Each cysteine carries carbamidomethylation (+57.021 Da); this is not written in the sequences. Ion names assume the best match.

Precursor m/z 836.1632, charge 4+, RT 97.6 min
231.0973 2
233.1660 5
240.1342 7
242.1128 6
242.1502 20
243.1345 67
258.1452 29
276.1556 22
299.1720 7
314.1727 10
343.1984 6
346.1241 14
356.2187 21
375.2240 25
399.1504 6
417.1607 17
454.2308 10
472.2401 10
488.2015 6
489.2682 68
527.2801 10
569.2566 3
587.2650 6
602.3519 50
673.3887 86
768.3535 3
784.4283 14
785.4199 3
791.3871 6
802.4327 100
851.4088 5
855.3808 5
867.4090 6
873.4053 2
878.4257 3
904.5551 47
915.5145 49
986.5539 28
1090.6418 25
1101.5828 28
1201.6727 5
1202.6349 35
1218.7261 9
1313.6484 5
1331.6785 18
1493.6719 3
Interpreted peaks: y2+ +EK = 276.1556 | y3+ +V = 375.2240 | y4+ +N = 489.2682 | y5+ +L = 602.3519 | y6+ +A = 673.3887 | y7+ +E = 802.4327 | y8+ +L = 915.5145 | y9+ +A = 986.5539 | y10+ +S[Formyl] = 1101.5828 | y11+ +T = 1202.6349 | y12+ +E = 1331.6785 | b3+ +AVA = 242.1502 | b4+ +T = 343.1984 | b5+ +E = 472.2401 | b6+ +D = 587.2650 | b14+ = 1493.6719 | y2-H2O+ = 258.1452 | y7-H2O+ = 784.4283 | b5-H2O+ = 454.2308 | b6-H2O+ = 569.2566 | b8-H2O+ = 768.3535 | b9-H2O+ = 855.3808 | internal TE = 231.0973 | internal IE = 243.1345 | internal ALN = 299.1720 | internal ALE = 314.1727 | internal TED = 346.1241 | internal ATED = 417.1607
Proposed sequence: AVATEDAQSYAEKEGLSFIETS[Formyl]ALEALNVEK
Est. probability: 0.90
Mods: formylation on S22 | Chemical formula: C145H229N35O55 | Calculated mass: 3340.6198 Da | Mass error: +1.2 ppm | Backbone bonds with an ion: 16 of 30 | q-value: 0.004 | Neutral mass: 3340.624 Da | Order not fixed by the main ion series: A1-A3, A7-E14, G15-I19, E30-K31

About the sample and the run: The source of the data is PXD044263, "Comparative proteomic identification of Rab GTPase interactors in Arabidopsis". The sample under study is from Arabidopsis thaliana. Conditions of this sample: strain: Col-0; material: roots; treatment: naphthyl acetic acid; dose: 5 µM; time: 3 days after treatment (17 days growth); medium: 0.3x Murashige and Skoog, 1% sucrose, liquid; extract: anti-GFP co-immunoprecipitation of crosslinked microsomes. Protein cleavage by trypsin. Data acquired on Q Exactive.